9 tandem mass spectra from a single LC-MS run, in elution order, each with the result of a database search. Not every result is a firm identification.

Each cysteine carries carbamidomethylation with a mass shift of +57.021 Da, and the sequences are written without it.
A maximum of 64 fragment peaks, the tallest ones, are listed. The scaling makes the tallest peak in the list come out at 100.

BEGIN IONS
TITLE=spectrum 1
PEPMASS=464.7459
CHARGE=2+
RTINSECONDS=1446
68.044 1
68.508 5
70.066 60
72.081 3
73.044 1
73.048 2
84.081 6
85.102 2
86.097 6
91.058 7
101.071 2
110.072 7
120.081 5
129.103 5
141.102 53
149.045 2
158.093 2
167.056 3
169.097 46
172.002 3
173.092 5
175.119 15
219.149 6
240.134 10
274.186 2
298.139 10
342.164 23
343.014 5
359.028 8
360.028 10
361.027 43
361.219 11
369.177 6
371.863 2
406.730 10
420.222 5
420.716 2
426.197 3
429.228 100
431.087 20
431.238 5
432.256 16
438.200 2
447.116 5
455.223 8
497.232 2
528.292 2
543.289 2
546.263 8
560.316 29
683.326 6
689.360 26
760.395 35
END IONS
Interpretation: not identified

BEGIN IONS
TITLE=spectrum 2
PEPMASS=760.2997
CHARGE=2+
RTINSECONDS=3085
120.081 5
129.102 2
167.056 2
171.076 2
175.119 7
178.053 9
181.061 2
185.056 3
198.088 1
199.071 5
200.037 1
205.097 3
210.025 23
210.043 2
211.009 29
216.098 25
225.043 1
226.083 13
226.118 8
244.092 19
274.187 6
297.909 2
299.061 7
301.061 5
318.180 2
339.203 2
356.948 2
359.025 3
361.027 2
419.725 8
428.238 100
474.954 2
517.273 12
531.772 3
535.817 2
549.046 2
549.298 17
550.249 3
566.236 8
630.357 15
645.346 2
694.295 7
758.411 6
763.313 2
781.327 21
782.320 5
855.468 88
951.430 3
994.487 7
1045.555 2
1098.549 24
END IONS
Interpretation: no reliable match

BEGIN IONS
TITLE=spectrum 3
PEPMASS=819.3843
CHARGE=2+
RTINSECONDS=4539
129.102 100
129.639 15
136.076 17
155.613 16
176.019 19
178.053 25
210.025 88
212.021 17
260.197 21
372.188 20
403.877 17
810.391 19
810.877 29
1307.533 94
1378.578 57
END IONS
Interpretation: ERECLSTGCVDAKL
Conf.: possible, 60%
Fragment assignments: 260.197: y2; 810.391: p-H2O++; 810.877: p-NH3++; 1307.533: b11; 1378.578: b12

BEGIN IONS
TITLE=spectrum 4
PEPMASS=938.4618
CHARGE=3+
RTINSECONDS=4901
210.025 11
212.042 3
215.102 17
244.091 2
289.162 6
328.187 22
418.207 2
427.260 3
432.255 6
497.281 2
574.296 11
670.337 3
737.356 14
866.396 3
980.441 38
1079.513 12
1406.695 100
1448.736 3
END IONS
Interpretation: unidentified

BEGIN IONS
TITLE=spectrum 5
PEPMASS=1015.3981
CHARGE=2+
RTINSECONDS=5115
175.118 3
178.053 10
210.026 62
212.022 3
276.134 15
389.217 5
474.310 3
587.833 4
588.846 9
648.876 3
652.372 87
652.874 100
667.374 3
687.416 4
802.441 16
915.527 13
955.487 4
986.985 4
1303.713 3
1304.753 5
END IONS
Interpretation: no reliable match

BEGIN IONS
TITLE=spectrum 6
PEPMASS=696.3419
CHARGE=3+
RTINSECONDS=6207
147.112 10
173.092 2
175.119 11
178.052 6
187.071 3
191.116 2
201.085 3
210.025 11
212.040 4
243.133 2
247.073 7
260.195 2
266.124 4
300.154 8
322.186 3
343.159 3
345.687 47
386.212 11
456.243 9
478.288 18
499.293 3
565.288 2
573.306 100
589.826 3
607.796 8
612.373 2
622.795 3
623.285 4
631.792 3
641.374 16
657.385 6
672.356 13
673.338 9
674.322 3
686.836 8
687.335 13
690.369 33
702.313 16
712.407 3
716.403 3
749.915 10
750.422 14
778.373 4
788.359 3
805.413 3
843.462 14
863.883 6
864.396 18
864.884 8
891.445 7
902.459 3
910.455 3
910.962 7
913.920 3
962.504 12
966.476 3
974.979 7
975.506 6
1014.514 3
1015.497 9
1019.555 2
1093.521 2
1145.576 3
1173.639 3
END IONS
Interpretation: not identified

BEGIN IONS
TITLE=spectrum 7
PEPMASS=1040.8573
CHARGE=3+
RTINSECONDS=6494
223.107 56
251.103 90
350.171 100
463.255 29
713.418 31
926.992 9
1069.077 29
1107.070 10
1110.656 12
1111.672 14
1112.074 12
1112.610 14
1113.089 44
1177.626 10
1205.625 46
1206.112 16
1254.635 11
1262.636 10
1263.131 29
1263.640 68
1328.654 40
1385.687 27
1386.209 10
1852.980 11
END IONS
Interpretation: no reliable match

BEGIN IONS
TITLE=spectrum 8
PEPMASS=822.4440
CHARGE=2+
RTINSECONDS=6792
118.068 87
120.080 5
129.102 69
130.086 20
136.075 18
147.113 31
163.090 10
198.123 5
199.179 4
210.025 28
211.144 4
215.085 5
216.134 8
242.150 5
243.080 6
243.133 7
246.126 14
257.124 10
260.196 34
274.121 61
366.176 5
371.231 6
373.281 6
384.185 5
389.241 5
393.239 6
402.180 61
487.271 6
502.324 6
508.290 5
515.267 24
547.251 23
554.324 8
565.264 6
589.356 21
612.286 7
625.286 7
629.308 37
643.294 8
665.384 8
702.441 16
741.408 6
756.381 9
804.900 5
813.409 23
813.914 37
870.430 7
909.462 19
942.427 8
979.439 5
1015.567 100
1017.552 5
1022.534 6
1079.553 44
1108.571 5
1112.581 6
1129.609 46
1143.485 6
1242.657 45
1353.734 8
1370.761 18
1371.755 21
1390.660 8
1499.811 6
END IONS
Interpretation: unknown

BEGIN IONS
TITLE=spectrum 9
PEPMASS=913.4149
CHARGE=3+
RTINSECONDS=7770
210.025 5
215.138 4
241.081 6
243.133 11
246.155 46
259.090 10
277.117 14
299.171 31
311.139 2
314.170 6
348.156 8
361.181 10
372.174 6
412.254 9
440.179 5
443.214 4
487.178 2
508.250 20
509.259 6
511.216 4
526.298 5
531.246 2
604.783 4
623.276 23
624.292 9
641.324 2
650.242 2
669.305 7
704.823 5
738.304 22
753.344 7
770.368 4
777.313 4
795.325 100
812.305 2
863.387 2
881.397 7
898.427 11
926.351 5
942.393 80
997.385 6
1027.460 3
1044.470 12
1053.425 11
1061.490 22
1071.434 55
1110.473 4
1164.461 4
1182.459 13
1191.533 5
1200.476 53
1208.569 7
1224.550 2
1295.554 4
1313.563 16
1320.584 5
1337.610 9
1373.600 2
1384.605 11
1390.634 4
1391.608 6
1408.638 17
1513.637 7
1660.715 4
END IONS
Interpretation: no peptide assigned

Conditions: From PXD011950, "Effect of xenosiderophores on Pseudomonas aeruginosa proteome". Sample from Pseudomonas aeruginosa PAO1. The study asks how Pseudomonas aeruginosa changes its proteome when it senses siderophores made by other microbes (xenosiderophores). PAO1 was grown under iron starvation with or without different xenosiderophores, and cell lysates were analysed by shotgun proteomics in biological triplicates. Conditions of this sample: strain: PAO1; material: cell lysate; medium: iron-starvation medium. enzyme=trypsin. The instrument used was Q Exactive.